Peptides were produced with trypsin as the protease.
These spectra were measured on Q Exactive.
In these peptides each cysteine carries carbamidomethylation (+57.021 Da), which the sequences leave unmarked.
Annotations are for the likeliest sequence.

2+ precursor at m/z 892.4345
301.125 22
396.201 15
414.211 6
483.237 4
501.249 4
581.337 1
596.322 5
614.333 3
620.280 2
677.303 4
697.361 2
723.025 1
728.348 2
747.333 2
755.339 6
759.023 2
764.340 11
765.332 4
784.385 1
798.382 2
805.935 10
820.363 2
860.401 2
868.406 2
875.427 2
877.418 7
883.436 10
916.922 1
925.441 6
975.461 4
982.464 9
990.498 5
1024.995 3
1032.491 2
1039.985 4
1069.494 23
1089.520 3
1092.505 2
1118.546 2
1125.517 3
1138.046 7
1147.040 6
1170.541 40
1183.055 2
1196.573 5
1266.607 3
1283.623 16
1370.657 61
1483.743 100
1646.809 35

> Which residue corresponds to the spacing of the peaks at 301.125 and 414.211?
Taking the difference yields 113.086, in agreement with leucine or isoleucine (L/I), residue mass 113.084.

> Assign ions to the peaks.
755.339 y7, 868.406 y8, 925.441 y9, 982.464 y10, 1069.494 y11, 1170.541 y12, 1283.623 y13, 1370.657 y14, 1483.743 y15, 1646.809 y16, 301.125 b2, 414.211 b3, 501.249 b4, 614.333 b5, 1266.607 y13-17, 396.201 b3-18, 483.237 b4-18, 596.322 b5-18, 697.361 b6-18, 883.436 precursor-18^2

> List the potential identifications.
HYLSLTSGGLGAYSDSR
Estimated confidence: high
Not ruled out: none in contention

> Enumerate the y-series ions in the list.
y7, y8, y9, y10, y11, y12, y13, y14, y15 and y16.